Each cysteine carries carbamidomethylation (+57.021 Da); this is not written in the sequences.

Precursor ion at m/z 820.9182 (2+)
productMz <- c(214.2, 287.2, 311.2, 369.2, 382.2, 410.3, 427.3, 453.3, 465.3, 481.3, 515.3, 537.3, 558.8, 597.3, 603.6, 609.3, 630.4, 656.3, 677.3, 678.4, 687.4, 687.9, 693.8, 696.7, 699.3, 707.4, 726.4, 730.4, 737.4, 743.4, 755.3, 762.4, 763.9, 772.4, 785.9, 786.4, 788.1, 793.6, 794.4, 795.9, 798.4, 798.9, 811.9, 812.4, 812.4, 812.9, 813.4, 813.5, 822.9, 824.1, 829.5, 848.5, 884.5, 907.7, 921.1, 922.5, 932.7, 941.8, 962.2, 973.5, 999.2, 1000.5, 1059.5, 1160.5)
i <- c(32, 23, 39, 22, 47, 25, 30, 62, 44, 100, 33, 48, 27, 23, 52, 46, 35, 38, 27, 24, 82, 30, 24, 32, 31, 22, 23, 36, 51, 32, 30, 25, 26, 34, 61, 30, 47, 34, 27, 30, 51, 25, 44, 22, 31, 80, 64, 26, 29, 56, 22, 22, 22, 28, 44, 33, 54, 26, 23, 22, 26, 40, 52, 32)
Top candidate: APVNVTTEVKSVEMH
Chance of being right: 99%
Modified residues: none
Chemical formula: C70H117N19O24S
Calculated mass: 1639.8240 Da
Precursor mass error: -1.3 ppm
Share of listed intensity explained: 24%
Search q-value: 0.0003
Neutral mass: 1639.822 Da
Termini: one end was not made by the enzyme
Order not fixed by the main ion series: A1-V3, T7-E8, K10-S11, V12-E13, M14-H15
Peak assignments: y(2) (287.2), y(4) (515.3), y(6) (730.4), y(7) (829.5), y(9) (1059.5), y(10) (1160.5), y(11)^2+ (630.4), y(12)^2+ (687.4), b(4) (382.2), b(5) (481.3), a(5) (453.3), precursor-18^2+ (811.9)

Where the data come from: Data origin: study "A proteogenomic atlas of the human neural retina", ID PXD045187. Origin (species): Homo sapiens. Sample details: material: neural retina; clinical group: healthy (no visual impairment). The protease here was chymotrypsin. Data were collected on timsTOF Pro 2. The fragment scans are low resolution (about ±0.5 m/z).